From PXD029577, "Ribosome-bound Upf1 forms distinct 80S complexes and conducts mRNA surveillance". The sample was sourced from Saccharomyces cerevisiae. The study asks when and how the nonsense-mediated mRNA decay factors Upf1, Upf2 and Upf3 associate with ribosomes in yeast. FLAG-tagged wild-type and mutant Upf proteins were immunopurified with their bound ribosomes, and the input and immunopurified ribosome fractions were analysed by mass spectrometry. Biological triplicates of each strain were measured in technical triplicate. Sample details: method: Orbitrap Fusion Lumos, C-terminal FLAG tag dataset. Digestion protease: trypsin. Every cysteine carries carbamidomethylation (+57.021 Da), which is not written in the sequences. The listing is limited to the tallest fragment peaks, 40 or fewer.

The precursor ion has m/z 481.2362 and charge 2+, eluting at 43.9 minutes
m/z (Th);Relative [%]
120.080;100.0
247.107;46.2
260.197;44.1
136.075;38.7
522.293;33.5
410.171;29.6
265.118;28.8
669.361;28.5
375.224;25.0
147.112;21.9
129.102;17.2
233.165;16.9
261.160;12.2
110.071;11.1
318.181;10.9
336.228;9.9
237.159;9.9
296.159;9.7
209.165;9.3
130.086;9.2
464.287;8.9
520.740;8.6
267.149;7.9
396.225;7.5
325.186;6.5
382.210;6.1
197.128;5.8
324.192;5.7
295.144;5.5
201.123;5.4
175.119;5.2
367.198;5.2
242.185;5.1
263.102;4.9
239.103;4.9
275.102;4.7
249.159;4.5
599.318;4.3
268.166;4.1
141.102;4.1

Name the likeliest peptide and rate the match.
1. EYFFDLK, 0.99

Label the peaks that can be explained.
120.08 immonium F | 129.10 y1-H2O | 130.09 y1-NH3 | 136.08 immonium Y | 147.11 y1 | 242.19 y2-H2O | 260.20 y2 | 263.10 internal-FD | 265.12 a2 | 267.15 internal-FF-CO | 275.10 b2-H2O | 295.14 internal-FF | 375.22 y3 | 410.17 internal-FFD | 522.29 y4 | 669.36 y5

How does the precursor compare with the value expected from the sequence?
Calculated m/z 481.2369 implies an error of -1.5 ppm.

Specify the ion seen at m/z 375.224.
The ion y3 gives the peak at m/z 375.224; it corresponds to the last 3 residues (DLK), charge 1+.

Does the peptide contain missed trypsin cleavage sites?
None present.